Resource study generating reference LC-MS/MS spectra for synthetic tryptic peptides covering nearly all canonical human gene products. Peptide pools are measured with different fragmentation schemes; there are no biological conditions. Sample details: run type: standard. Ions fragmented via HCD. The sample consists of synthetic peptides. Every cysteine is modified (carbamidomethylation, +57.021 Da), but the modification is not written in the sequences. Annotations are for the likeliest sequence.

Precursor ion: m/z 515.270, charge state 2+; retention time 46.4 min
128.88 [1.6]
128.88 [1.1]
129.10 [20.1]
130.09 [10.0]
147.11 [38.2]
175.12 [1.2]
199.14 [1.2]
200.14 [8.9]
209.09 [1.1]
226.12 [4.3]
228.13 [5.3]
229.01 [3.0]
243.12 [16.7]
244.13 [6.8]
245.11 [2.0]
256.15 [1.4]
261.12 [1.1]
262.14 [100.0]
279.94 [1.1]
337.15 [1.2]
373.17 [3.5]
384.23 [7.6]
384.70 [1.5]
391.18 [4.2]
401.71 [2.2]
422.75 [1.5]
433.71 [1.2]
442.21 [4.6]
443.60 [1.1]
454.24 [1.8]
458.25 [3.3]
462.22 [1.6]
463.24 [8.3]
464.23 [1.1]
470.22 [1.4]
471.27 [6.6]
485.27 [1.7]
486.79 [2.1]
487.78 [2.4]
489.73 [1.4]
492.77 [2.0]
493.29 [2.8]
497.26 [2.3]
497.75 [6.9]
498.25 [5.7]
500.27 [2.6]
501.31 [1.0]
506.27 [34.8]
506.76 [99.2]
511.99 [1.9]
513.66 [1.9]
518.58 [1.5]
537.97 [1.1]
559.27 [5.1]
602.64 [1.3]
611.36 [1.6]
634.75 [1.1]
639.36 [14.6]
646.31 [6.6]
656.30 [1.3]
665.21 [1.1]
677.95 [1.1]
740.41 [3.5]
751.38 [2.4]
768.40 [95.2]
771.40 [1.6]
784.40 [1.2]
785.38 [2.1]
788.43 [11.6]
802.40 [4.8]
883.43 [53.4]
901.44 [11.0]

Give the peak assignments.
129.10  y1-H2O
130.09  y1-NH3
147.11  y1
200.14  a2
228.13  b2
244.13  y2-H2O
245.11  y2-NH3
262.14  y2
373.17  y3-H2O
384.23  b3
384.70  b7++
391.18  y3
401.71  y7++
433.71  b8-NH3++
442.21  b8++
454.24  b4-NH3
458.25  y8++
462.22  y4
471.27  b4
506.27  p-H2O++
506.76  p-NH3++
559.27  y5
611.36  a6
639.36  b6
646.31  y6
740.41  a7
751.38  b7-NH3
768.40  b7
784.40  y7-H2O
785.38  y7-NH3
802.40  y7
883.43  b8

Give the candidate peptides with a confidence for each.
  NLRSPAEDK: 99%

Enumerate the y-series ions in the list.
y1, y2, y3, y4, y5, y6, y7 and y8.